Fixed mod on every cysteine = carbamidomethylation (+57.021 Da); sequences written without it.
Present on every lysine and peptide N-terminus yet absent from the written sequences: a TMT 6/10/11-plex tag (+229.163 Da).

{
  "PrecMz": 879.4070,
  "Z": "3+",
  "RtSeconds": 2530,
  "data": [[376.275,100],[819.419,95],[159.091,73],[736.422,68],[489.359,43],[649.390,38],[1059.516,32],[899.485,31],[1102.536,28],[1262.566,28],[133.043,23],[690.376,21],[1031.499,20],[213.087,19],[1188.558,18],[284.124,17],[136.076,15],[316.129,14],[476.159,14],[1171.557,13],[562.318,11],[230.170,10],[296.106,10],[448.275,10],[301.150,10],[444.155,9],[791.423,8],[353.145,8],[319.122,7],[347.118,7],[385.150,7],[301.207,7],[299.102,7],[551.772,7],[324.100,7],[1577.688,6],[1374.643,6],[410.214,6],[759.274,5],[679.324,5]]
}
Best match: AFNQEPDACWECYSCIK
Probability correct: 99%
Modifications: only the fixed ones
Monoisotopic mass: 2635.1911 Da
Error: +3.1 ppm
Explained intensity: 93%
Bonds covered: 15 of 16
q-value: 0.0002
Source protein: Adenylyl-sulfate reductase subunit beta (aprB, A0A6P1ZM66)
Position in protein: 39-55
Residues the ladder does not order: P6-D7
What each peak is:
m/z 133.04: immonium C(cam)
m/z 136.08: immonium Y
m/z 159.09: immonium W
m/z 213.09: int. PD
m/z 230.17: intact tag
m/z 284.12: int. PDA
m/z 296.11: int. CY-CO
m/z 301.21: b1
m/z 316.13: int. WE
m/z 319.12: int. CW-CO
m/z 324.10: int. CY
m/z 347.12: int. CW
m/z 376.28: y1
m/z 444.16: int. PDAC
m/z 448.28: b2
m/z 476.16: int. CWE
m/z 489.36: y2
m/z 562.32: b3
m/z 649.39: y3
m/z 690.38: b4
m/z 736.42: y4
m/z 759.27: int. PDACWE
m/z 791.42: a5
m/z 819.42: b5
m/z 899.49: y5
m/z 1031.50: b7
m/z 1059.52: y6
m/z 1102.54: b8
m/z 1188.56: y7
m/z 1262.57: b9
m/z 1374.64: y8
m/z 1577.69: b11

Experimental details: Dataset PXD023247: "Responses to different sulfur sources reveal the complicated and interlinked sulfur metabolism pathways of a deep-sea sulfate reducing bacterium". The sample was sourced from Oceanidesulfovibrio marinus. Conditions of this sample: run type: fraction series; strain: CS1; material: cells. The enzyme used for digestion was trypsin. Fragmentation by HCD; spectra measured on Q Exactive Plus.